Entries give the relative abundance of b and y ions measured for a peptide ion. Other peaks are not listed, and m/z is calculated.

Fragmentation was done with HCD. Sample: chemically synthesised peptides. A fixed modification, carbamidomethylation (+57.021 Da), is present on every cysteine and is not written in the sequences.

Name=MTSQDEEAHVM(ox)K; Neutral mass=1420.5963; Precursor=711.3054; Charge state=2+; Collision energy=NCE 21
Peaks
m/z 147.11 intensidad 6 y1
m/z 233.10 intensidad 20 b2
m/z 294.15 intensidad 21 y2
m/z 393.22 intensidad 19 y3
m/z 530.28 intensidad 26 y4
m/z 551.75 intensidad 7 y9^2
m/z 563.21 intensidad 11 b5
m/z 595.26 intensidad 100 y10^2
m/z 601.31 intensidad 18 y5
m/z 645.79 intensidad 28 y11^2
m/z 730.36 intensidad 8 y6
m/z 821.30 intensidad 7 b7
m/z 859.40 intensidad 19 y7
m/z 974.42 intensidad 32 y8
m/z 1029.39 intensidad 20 b9
m/z 1102.48 intensidad 8 y9
m/z 1128.46 intensidad 19 b10
m/z 1189.52 intensidad 21 y10
$$$$

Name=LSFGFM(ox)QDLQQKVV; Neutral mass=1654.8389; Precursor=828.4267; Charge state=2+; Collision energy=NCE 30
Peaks
m/z 201.12 intensidad 44 b2
m/z 217.15 intensidad 28 y2
m/z 345.25 intensidad 100 y3
m/z 405.21 intensidad 33 b4
m/z 473.31 intensidad 40 y4
m/z 552.28 intensidad 15 b5
m/z 601.37 intensidad 28 y5
m/z 654.83 intensidad 8 y11^2
m/z 699.32 intensidad 20 b6
m/z 714.45 intensidad 23 y6
m/z 720.35 intensidad 13 b12^2
m/z 728.37 intensidad 21 y12^2
m/z 769.89 intensidad 14 b13^2
m/z 827.38 intensidad 15 b7
m/z 829.48 intensidad 60 y7
m/z 942.40 intensidad 31 b8
m/z 957.54 intensidad 27 y8
m/z 1055.49 intensidad 11 b9
m/z 1104.57 intensidad 44 y9
m/z 1183.55 intensidad 20 b10
m/z 1251.64 intensidad 26 y10
m/z 1308.66 intensidad 46 y11
m/z 1311.60 intensidad 24 b11
m/z 1455.73 intensidad 8 y12
$$$$

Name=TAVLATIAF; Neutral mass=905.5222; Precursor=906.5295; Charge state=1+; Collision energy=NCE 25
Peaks
m/z 166.09 intensidad 5 y1
m/z 237.12 intensidad 8 y2
m/z 272.16 intensidad 33 b3
m/z 385.24 intensidad 51 b4
m/z 451.26 intensidad 5 y4
m/z 456.28 intensidad 64 b5
m/z 522.29 intensidad 8 y5
m/z 557.33 intensidad 100 b6
m/z 635.38 intensidad 10 y6
m/z 670.41 intensidad 38 b7
m/z 741.45 intensidad 38 b8
$$$$

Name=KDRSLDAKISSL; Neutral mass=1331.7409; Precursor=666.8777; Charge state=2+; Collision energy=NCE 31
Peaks
m/z 132.10 intensidad 8 y1
m/z 219.13 intensidad 18 y2
m/z 306.17 intensidad 11 y3
m/z 457.76 intensidad 81 b8^2
m/z 514.30 intensidad 100 b9^2
m/z 545.32 intensidad 11 y10^2
m/z 547.34 intensidad 6 y5
m/z 557.81 intensidad 71 b10^2
m/z 601.33 intensidad 33 b11^2
m/z 618.38 intensidad 22 y6
m/z 715.37 intensidad 56 b6
m/z 786.41 intensidad 24 b7
m/z 914.51 intensidad 58 b8
m/z 1027.59 intensidad 21 b9
$$$$

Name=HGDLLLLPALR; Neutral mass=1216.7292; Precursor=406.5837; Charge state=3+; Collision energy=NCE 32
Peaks
m/z 175.12 intensidad 17 y1
m/z 195.09 intensidad 4 b2
m/z 228.65 intensidad 24 y4^2
m/z 288.20 intensidad 6 y2
m/z 310.11 intensidad 16 b3
m/z 359.24 intensidad 16 y3
m/z 423.20 intensidad 29 b4
m/z 456.29 intensidad 100 y4
m/z 536.28 intensidad 50 b5
m/z 569.38 intensidad 11 y5
m/z 649.37 intensidad 29 b6
m/z 682.46 intensidad 4 y6
$$$$

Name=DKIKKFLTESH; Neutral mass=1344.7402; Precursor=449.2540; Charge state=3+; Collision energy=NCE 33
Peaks
m/z 156.08 intensidad 100 y1
m/z 237.10 intensidad 2 y4^2
m/z 243.11 intensidad 50 y2
m/z 244.13 intensidad 19 b2
m/z 293.65 intensidad 3 y5^2
m/z 307.21 intensidad 5 b5^2
m/z 357.21 intensidad 11 b3
m/z 367.18 intensidad 1 y6^2
m/z 372.15 intensidad 11 y3
m/z 380.74 intensidad 9 b6^2
m/z 431.23 intensidad 10 y7^2
m/z 473.20 intensidad 39 y4
m/z 485.31 intensidad 2 b4
m/z 495.27 intensidad 16 y8^2
m/z 551.82 intensidad 14 y9^2
m/z 552.33 intensidad 9 b9^2
m/z 586.28 intensidad 14 y5
m/z 595.84 intensidad 2 b10^2
m/z 613.40 intensidad 2 b5
m/z 733.35 intensidad 10 y6
m/z 760.47 intensidad 2 b6
m/z 861.45 intensidad 7 y7
$$$$

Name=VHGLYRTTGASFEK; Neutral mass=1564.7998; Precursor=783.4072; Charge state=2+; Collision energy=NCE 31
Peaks
m/z 147.11 intensidad 34 y1
m/z 237.13 intensidad 84 b2
m/z 276.16 intensidad 27 y2
m/z 294.16 intensidad 19 b3
m/z 407.24 intensidad 10 b4
m/z 423.22 intensidad 16 y3
m/z 510.26 intensidad 16 y4
m/z 572.30 intensidad 24 b11^2
m/z 636.83 intensidad 7 y11^2
m/z 638.31 intensidad 5 y6
m/z 645.83 intensidad 15 b12^2
m/z 665.34 intensidad 20 y12^2
m/z 710.35 intensidad 52 b13^2
m/z 733.87 intensidad 100 y13^2
m/z 1056.56 intensidad 22 b10
m/z 1143.59 intensidad 15 b11
m/z 1159.57 intensidad 17 y10
m/z 1272.66 intensidad 6 y11
m/z 1290.66 intensidad 23 b12
m/z 1329.68 intensidad 78 y12
m/z 1419.70 intensidad 31 b13
$$$$

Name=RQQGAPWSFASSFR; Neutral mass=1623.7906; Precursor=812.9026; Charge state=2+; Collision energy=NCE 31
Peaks
m/z 175.12 intensidad 100 y1
m/z 285.17 intensidad 8 b2
m/z 322.19 intensidad 7 y2
m/z 409.22 intensidad 7 y3
m/z 413.23 intensidad 9 b3
m/z 456.23 intensidad 9 b8^2
m/z 470.25 intensidad 7 b4
m/z 496.25 intensidad 27 y4
m/z 541.28 intensidad 70 b5
m/z 542.76 intensidad 9 y9^2
m/z 565.28 intensidad 6 b10^2
m/z 567.29 intensidad 16 y5
m/z 714.36 intensidad 7 y6
m/z 801.39 intensidad 25 y7
m/z 824.42 intensidad 31 b7
m/z 911.45 intensidad 34 b8
m/z 1058.52 intensidad 29 b9
m/z 1084.52 intensidad 97 y9
m/z 1129.55 intensidad 31 b10
m/z 1155.56 intensidad 9 y10
m/z 1212.58 intensidad 28 y11
m/z 1216.59 intensidad 18 b11
m/z 1303.62 intensidad 18 b12
m/z 1450.69 intensidad 28 b13
m/z 1468.70 intensidad 61 y13
$$$$

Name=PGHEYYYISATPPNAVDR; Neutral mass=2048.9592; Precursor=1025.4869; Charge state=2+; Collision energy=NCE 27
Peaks
m/z 175.12 intensidad 6 y1
m/z 292.14 intensidad 12 b3
m/z 421.18 intensidad 38 b4
m/z 584.25 intensidad 38 b5
m/z 747.31 intensidad 44 b6
m/z 768.40 intensidad 100 y7
m/z 869.45 intensidad 31 y8
m/z 910.37 intensidad 44 b7
m/z 940.48 intensidad 25 y9
m/z 948.45 intensidad 31 y16^2
m/z 1023.46 intensidad 44 b8
m/z 1027.52 intensidad 100 y10
m/z 1140.60 intensidad 44 y11
m/z 1181.53 intensidad 19 b10
m/z 1282.57 intensidad 38 b11
m/z 1303.66 intensidad 56 y12
m/z 1466.73 intensidad 44 y13
m/z 1629.79 intensidad 38 y14
m/z 1758.83 intensidad 19 y15
$$$$

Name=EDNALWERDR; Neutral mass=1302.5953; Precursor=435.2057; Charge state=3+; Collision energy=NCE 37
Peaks
m/z 175.12 intensidad 54 y1
m/z 223.63 intensidad 21 y3^2
m/z 245.08 intensidad 3 b2
m/z 288.15 intensidad 19 y4^2
m/z 290.15 intensidad 13 y2
m/z 381.19 intensidad 100 y5^2
m/z 437.73 intensidad 45 y6^2
m/z 446.25 intensidad 2 y3
m/z 473.25 intensidad 30 y7^2
m/z 530.27 intensidad 20 y8^2
m/z 575.29 intensidad 3 y4
m/z 587.78 intensidad 8 y9^2
m/z 761.37 intensidad 3 y5
$$$$

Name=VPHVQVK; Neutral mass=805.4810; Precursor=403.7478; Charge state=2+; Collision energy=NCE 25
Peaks
m/z 147.11 intensidad 8 y1
m/z 197.13 intensidad 7 b2
m/z 246.18 intensidad 2 y2
m/z 305.69 intensidad 77 y5^2
m/z 334.19 intensidad 3 b3
m/z 354.21 intensidad 100 y6^2
m/z 374.24 intensidad 3 y3
m/z 473.31 intensidad 8 y4
m/z 561.31 intensidad 5 b5
m/z 610.37 intensidad 20 y5
m/z 660.38 intensidad 4 b6
m/z 707.42 intensidad 13 y6
$$$$

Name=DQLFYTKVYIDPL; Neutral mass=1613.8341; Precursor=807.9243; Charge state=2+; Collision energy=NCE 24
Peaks
m/z 132.10 intensidad 3 y1
m/z 229.15 intensidad 100 y2
m/z 244.09 intensidad 34 b2
m/z 344.18 intensidad 34 y3
m/z 357.18 intensidad 26 b3
m/z 457.27 intensidad 1 y4
m/z 504.25 intensidad 8 b4
m/z 579.80 intensidad 1 b9^2
m/z 620.33 intensidad 2 y5
m/z 667.31 intensidad 5 b5
m/z 686.38 intensidad 2 y11^2
m/z 693.85 intensidad 3 b11^2
m/z 719.40 intensidad 1 y6
m/z 742.38 intensidad 4 b12^2
m/z 768.36 intensidad 4 b6
m/z 847.49 intensidad 4 y7
m/z 896.45 intensidad 3 b7
m/z 948.54 intensidad 9 y8
m/z 995.52 intensidad 10 b8
m/z 1111.60 intensidad 16 y9
m/z 1158.58 intensidad 11 b9
m/z 1258.67 intensidad 16 y10
m/z 1271.67 intensidad 21 b10
m/z 1371.76 intensidad 6 y11
m/z 1386.69 intensidad 50 b11
$$$$

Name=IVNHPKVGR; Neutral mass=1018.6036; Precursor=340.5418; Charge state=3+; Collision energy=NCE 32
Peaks
m/z 175.12 intensidad 7 y1
m/z 213.16 intensidad 1 b2
m/z 232.14 intensidad 4 y2
m/z 278.68 intensidad 6 y5^2
m/z 331.21 intensidad 8 y3
m/z 347.21 intensidad 10 y6^2
m/z 404.23 intensidad 5 y7^2
m/z 453.77 intensidad 5 y8^2
m/z 459.30 intensidad 11 y4
m/z 556.36 intensidad 100 y5
m/z 693.42 intensidad 6 y6
m/z 807.46 intensidad 2 y7
$$$$

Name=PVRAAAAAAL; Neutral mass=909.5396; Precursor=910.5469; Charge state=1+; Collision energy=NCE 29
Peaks
m/z 353.23 intensidad 100 b3
m/z 424.27 intensidad 45 b4
m/z 566.34 intensidad 46 b6
m/z 637.38 intensidad 42 b7
m/z 708.42 intensidad 54 b8
m/z 779.45 intensidad 95 b9
$$$$